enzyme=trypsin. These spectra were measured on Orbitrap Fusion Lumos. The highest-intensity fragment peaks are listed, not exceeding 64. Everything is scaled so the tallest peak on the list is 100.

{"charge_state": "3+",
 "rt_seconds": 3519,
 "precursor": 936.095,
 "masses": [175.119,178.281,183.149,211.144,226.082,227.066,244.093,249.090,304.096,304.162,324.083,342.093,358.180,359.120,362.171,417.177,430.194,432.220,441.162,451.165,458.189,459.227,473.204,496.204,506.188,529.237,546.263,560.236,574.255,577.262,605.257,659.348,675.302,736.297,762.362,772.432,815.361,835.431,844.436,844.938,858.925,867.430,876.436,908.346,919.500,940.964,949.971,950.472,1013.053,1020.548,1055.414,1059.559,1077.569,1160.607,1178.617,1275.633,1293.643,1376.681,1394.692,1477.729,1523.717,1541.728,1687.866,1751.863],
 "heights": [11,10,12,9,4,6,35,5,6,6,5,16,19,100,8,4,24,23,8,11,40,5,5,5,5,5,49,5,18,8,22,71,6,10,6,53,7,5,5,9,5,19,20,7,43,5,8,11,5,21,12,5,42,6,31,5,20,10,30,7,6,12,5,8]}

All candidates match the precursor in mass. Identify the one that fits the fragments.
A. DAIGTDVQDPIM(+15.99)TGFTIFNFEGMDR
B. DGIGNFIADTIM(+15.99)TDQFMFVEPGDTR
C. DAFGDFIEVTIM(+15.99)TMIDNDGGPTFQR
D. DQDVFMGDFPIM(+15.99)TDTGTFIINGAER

D (DQDVFMGDFPIM(+15.99)TDTGTFIINGAER).

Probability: 99%
Fragment assignments:
175.119 → y1
304.162 → y2
432.220 → y4
546.263 → y5
659.348 → y6
772.432 → y7
919.500 → y8
1020.548 → y9
1077.569 → y10
1178.617 → y11
1293.643 → y12
1394.692 → y13
1541.728 → y14
1751.863 → y16
876.436 → y16 2+
949.971 → y17 2+
244.093 → b2
359.120 → b3
458.189 → b4
605.257 → b5
736.297 → b6
908.346 → b8
1055.414 → b9
529.237 → y5-NH3
1059.559 → y10-H2O
1160.607 → y11-H2O
1275.633 → y12-H2O
1376.681 → y13-H2O
1477.729 → y14-CH4SO
1523.717 → y14-H2O
762.362 → y14-H2O 2+
1687.866 → y16-CH4SO
844.436 → y16-CH4SO 2+
867.430 → y16-H2O 2+
940.964 → y17-H2O 2+
226.082 → b2-H2O
227.066 → b2-NH3
342.093 → b3-NH3
441.162 → b4-NH3
430.194 → a4
577.262 → a5
183.149 → internal PI-CO
211.144 → internal PI
249.090 → internal M(+15.99)T
304.096 → internal MGD
358.180 → internal PIM(+15.99)
362.171 → internal DVF
417.177 → internal GDFP
451.165 → internal FMGD
459.227 → internal PIM(+15.99)T
574.255 → internal PIM(+15.99)TD
675.302 → internal PIM(+15.99)TDT
844.938 → y16-CH4SO 2+ iso1
950.472 → y17 2+ iso1